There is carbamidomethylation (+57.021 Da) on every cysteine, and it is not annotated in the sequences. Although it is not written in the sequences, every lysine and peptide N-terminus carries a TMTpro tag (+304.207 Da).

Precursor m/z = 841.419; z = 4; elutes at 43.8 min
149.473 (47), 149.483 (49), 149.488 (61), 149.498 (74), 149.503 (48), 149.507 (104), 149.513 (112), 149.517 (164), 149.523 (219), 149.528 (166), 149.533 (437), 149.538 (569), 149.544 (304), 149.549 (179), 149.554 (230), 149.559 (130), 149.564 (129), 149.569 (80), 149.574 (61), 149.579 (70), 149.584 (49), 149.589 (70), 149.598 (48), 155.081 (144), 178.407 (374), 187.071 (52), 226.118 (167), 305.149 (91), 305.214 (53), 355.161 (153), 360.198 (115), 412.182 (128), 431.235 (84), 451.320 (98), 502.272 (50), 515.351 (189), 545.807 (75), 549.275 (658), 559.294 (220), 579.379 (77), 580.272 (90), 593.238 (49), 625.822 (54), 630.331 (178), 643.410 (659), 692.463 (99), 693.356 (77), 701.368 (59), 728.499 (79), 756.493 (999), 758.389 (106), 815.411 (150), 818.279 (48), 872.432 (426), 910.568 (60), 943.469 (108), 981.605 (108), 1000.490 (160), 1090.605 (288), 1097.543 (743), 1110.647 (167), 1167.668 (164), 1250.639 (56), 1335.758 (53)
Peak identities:
y4 360.198
y5 431.235
y6 502.272
y7 559.294
y8 630.331
y9 701.368
y10 758.389
y11 815.411
y12 872.432
y13 943.469
y14 1000.490
y15 1097.543
y15++ 549.275
b2 515.351
b3 643.410
b4 756.493
b6 910.568
b7 981.605
b8 1110.647
b9 1167.668
b11 1335.758
a4 728.499
internal PG 155.081
internal EG 187.071
internal PGA 226.118
internal PGAE 355.161
internal PGAEG 412.182
cleaved tag 305.214
Proposed sequence: PLQLPGAEGPAISDGEEGGGEPGAGGGAAGAAGAGR 99%
Mods: only the fixed ones
Matched intensity: 56%
Bonds covered: 20 of 35
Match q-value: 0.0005
Organism: Homo sapiens
Precursor neutral mass: 3361.647 Da
Residues whose order the peaks leave open: P1-L2, P5-G6, P10-A11, I12-E21, G33-R36

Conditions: The sample derives from Homo sapiens. Enzymatic digestion was performed using trypsin. MS instrument: Orbitrap Fusion Lumos | fragmentation: HCD.